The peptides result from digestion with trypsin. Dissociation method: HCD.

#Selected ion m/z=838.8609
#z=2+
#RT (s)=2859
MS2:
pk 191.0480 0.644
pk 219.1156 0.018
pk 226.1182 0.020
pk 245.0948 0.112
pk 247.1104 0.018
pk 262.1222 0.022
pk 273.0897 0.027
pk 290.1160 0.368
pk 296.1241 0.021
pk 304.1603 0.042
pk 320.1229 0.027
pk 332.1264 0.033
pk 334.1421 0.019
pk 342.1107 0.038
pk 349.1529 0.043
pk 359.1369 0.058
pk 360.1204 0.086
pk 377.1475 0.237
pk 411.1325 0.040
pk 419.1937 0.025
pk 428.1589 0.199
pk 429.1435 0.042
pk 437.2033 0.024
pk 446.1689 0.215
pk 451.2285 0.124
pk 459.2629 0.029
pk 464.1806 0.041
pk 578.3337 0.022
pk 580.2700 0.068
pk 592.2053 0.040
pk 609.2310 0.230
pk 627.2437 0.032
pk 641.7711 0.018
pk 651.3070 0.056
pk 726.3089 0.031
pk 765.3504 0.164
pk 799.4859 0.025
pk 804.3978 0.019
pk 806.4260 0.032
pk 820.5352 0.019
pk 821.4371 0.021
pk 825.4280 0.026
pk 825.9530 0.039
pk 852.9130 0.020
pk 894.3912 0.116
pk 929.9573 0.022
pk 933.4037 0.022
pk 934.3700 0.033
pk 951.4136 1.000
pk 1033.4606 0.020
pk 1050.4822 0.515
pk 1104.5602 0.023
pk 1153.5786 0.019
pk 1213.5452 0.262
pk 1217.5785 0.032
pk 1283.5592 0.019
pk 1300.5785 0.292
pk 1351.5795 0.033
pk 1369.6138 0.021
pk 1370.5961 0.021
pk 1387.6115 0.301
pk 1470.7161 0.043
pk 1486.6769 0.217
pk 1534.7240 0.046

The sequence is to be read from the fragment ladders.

The precursor's neutral mass is 1675.707 Da, given m/z 838.8609 and charge 2+.

y ladder, read from the C-terminal end, beginning with water plus a proton (19.018):
y2 304.1603: +285.1425 = a gap, perhaps E + R, or V + W
y3 451.2285: +147.0682 = F
y4 580.2700: +129.0415 = E
y5 651.3070: +71.0370 = A
y6 765.3504: +114.0434 = N
y7 894.3912: +129.0408 = E
y8 951.4136: +57.0224 = G
y9 1050.4822: +99.0686 = V
y10 1213.5452: +163.0630 = Y
y11 1300.5785: +87.0333 = S
y12 1387.6115: +87.0330 = S
y13 1486.6769: +99.0654 = V
MH+ - last y ion: 190.04 = M(+15.99) with the terminal +43.01

The b-ion series, read from the N-terminus, with a start of 1.007 (one proton):
b1 191.0480: +190.0407 = M(+15.99) with the terminal +43.01
b2 290.1160: +99.0680 = V
b3 377.1475: +87.0315 = S
b4 464.1806: +87.0331 = S
b5 627.2437: +163.0631 = Y
b6 726.3089: +99.0652 = V

Together the steps give [Carbamyl]-M[Oxidation]VSSYVGENAEF<gap 285.1425>, with each open stretch written as its mass.

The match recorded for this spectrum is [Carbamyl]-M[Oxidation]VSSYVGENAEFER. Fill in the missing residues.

285.1425 Da is ER, whose residues add up to 285.144.
Total: 1675.715 Da calculated, 1675.707 Da from the precursor.

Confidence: 99%
Fragment ions: 304.1603 y2 +ER, 451.2285 y3 +F, 580.2700 y4 +E, 651.3070 y5 +A, 765.3504 y6 +N, 894.3912 y7 +E, 951.4136 y8 +G, 1050.4822 y9 +V, 1213.5452 y10 +Y, 1300.5785 y11 +S, 1387.6115 y12 +S, 1486.6769 y13 +V, 191.0480 b1 +[Carbamyl]-M[Oxidation], 290.1160 b2 +V, 377.1475 b3 +S, 464.1806 b4 +S, 627.2437 b5 +Y, 726.3089 b6 +V, 933.4037 y8-H2O, 1033.4606 y9-NH3, 1283.5592 y11-NH3, 226.1182 b2-CH4SO, 359.1369 b3-H2O, 446.1689 b4-H2O, 609.2310 b5-H2O, 262.1222 a2, 349.1529 a3, 437.2033 int(VSSY)